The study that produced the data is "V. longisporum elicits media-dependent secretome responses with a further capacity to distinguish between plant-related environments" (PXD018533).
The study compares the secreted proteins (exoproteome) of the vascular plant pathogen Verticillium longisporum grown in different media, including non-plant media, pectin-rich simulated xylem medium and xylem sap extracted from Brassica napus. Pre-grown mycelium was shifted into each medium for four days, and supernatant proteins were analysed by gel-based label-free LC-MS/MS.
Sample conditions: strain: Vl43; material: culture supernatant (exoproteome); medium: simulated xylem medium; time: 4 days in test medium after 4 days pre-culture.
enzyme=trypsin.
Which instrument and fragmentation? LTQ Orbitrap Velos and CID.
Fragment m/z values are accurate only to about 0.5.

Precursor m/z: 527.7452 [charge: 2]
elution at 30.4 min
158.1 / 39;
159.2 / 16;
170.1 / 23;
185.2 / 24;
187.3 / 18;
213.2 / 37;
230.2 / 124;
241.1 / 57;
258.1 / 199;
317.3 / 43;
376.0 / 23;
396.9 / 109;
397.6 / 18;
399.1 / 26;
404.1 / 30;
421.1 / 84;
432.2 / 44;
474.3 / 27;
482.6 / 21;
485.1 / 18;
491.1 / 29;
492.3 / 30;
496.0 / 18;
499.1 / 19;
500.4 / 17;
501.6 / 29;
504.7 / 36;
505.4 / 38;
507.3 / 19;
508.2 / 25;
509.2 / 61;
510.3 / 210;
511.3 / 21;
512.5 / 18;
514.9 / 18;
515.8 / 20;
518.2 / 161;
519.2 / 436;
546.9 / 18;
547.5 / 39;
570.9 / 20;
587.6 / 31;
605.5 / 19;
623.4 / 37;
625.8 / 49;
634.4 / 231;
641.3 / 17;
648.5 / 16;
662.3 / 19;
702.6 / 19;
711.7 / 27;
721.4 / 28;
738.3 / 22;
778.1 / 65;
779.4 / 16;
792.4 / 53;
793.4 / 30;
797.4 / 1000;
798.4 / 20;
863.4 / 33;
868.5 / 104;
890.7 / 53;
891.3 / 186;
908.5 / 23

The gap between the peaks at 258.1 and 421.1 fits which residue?
The peaks are 163.0 apart, matching tyrosine (Y) with residue mass 163.1.

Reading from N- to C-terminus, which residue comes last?
Residue: lysine (K).

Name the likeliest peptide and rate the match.
WAYSDDGIK - 99%

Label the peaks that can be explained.
* 317.3 = y3
* 634.4 = y6
* 797.4 = y7
* 868.5 = y8
* 258.1 = b2
* 421.1 = b3
* 508.2 = b4
* 623.4 = b5
* 738.3 = b6
* 908.5 = b8
* 230.2 = a2
* 798.4 = y7 iso1

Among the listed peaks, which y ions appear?
y3, y6, y7 and y8.

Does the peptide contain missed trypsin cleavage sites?
No missed cleavages.